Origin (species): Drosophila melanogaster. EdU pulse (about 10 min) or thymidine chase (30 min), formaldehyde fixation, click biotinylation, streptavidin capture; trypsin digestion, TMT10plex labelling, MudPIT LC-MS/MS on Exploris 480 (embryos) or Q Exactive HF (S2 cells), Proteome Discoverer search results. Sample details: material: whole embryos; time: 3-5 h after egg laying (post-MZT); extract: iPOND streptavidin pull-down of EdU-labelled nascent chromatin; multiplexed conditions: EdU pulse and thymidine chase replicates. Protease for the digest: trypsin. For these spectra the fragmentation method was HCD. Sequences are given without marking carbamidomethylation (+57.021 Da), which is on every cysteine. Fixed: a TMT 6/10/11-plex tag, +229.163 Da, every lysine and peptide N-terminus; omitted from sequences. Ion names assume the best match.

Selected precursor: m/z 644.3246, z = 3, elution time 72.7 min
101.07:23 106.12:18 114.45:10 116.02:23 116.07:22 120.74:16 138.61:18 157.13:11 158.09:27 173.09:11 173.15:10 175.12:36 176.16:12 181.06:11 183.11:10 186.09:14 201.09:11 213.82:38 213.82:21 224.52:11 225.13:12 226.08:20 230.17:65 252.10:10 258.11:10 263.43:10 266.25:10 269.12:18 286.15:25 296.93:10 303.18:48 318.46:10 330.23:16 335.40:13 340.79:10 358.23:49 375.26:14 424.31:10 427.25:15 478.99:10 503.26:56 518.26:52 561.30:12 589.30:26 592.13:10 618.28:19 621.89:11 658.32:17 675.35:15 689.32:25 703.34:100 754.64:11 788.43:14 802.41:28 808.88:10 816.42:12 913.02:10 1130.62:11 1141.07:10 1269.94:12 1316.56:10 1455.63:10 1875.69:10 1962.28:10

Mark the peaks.
y1 +R at 175.12, y2 +Q at 303.18, y4 +AE at 503.26, y5 +D at 618.28, y6 +A at 689.32, y7 +I at 802.41, b1 +Q at 358.23, b2 +C at 518.26, b3 +A at 589.30, b4 +N at 703.34, b5 +L at 816.42, y1-17 at 158.09, y2-17 at 286.15, a1 at 330.23, a3 at 561.30, a4 at 675.35, a5 at 788.43, internal AE-28 at 173.09, internal AN at 186.09, internal AE at 201.09, internal EQ at 258.11, imm(Q) at 101.07, cleaved tag at 230.17

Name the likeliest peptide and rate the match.
QCANLQNAIADAEQR (near certain, 99%)

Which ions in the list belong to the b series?
b1, b2, b3, b4 and b5.

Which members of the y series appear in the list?
y1, y2, y4, y5, y6 and y7.

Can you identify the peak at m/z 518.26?
The ion b2 gives the peak at m/z 518.26; it corresponds to the first 2 residues (QC), charge 1+.

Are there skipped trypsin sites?
Zero missed sites.